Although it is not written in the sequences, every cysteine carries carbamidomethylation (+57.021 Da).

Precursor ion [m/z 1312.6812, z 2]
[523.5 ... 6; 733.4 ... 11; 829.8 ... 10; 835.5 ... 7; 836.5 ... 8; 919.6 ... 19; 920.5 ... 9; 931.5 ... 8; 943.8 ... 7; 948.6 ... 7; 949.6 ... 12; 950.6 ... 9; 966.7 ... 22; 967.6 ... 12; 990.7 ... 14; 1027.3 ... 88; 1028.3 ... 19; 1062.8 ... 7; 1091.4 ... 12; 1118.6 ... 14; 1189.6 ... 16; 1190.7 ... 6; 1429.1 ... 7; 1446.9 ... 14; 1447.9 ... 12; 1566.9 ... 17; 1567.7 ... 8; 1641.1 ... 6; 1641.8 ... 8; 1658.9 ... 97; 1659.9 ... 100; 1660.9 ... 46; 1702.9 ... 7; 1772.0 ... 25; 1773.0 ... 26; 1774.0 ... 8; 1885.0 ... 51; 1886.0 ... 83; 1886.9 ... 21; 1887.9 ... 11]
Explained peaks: 733.4 (y(7)), 919.6 (y(9)), 990.7 (y(10)), 1118.6 (y(11)), 1189.6 (y(12)), 1446.9 (y(15)), 1658.9 (y(17)), 829.8 (y(17)++), 1772.0 (y(18)), 1885.0 (y(19)), 1027.3 (y(21)++), 1062.8 (y(22)++), 1091.4 (y(23)++), 966.7 (b(10)), 1641.1 (y(17)-H2O), 1641.8 (y(17)-NH3), 835.5 (b(9)-H2O), 836.5 (b(9)-NH3), 948.6 (b(10)-H2O), 949.6 (b(10)-NH3), 920.5 (y(9) M+1), 950.6 (b(10)-NH3 M+1), 967.6 (b(10) M+1), 1190.7 (y(12) M+1), 1447.9 (y(15) M+1), 1659.9 (y(17) M+1), 1773.0 (y(18) M+1)
Candidate peptides:
1) SNEIGAPALLPDGTVAQASVSEALASR, highly likely
Mods: none
Elemental formula: C111H186N32O41
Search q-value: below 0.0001
Measured neutral mass: 2623.348 Da
Order taken from the database: S1-I4, P7-A8, P11-D12, G13-V15, S19-V20, S21-R27

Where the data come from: Source species: Cutibacterium granulosum DSM 20700. Protease: trypsin. Instrument = Orbitrap Fusion Lumos; fragmentation = CID. The fragment scans are low resolution (about ±0.5 m/z).